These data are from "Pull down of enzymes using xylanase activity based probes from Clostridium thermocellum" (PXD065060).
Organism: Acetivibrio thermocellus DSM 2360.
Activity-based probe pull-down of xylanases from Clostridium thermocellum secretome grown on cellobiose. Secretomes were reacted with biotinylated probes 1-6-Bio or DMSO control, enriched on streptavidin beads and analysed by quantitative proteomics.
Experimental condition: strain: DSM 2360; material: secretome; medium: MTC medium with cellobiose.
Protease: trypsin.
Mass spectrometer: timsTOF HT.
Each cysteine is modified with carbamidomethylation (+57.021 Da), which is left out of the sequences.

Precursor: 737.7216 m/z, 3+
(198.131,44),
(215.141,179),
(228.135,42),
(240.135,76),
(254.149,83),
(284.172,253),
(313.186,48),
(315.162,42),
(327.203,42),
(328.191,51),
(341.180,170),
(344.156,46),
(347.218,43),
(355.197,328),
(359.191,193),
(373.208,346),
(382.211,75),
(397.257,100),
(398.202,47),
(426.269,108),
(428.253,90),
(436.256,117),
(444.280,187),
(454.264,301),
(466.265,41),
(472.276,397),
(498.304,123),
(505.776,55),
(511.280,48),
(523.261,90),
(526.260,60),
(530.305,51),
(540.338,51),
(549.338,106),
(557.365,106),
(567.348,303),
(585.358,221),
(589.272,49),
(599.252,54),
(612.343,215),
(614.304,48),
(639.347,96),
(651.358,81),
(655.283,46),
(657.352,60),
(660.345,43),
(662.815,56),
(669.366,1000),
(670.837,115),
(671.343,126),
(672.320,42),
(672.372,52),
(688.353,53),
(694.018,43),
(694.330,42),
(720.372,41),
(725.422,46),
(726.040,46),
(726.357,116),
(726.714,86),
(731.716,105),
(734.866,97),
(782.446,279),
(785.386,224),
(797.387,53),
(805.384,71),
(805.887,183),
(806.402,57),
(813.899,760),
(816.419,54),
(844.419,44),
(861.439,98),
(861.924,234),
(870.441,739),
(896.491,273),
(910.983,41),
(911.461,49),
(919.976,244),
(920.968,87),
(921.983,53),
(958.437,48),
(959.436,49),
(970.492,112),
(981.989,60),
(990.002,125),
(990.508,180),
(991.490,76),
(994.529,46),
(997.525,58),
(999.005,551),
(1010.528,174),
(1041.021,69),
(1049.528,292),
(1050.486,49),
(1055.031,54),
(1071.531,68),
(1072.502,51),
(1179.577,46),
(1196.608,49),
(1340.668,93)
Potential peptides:
1) LTGTVIGTQGSWNNIGNTIHK	99%
Mods: none | Elemental formula: C96H155N29O31 | Calculated mass: 2210.1444 Da | Matched intensity: 75% | Bonds covered: 18 of 20 | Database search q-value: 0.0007 | Protein match: Carbohydrate binding family 6 (Cthe_2193, A3DHG6) | Position in protein: 743-763 | Taxon: Acetivibrio thermocellus | Precursor neutral mass: 2210.143 Da
Peak labels:
- b2, 215.141
- internal-NI, 228.135
- b3-H2O, 254.149
- y2, 284.172
- internal-GTQG, 344.156
- b4-H2O, 355.197
- internal-TGTV, 359.191
- b4, 373.208
- y3, 397.257
- a5, 444.280
- b5-H2O, 454.264
- b5, 472.276
- y4, 498.304
- y9++, 505.776
- a6, 557.365
- b6-H2O, 567.348
- b6, 585.358
- y5, 612.343
- y6-H2O, 651.358
- y6, 669.366
- y12++, 670.837
- y12++ isotope, 671.343
- b8-H2O, 725.422
- y13-NH3++, 726.357
- parent-H2O+++, 731.716
- y13++, 734.866
- y7, 782.446
- y14++, 785.386
- y15-NH3++, 805.384
- y15++, 813.899
- y16-H2O++, 861.439
- y16-NH3++, 861.924
- y16++, 870.441
- y8, 896.491
- y17-H2O++, 910.983
- y17-NH3++, 911.461
- y17++, 919.976
- y18++, 970.492
- y19-H2O++, 990.002
- y19-NH3++, 990.508
- b11-H2O, 997.525
- y19++, 999.005
- y9, 1010.528
- y20-NH3++, 1041.021
- y20++, 1049.528
- y10-NH3, 1179.577
- y10, 1196.608
- y12, 1340.668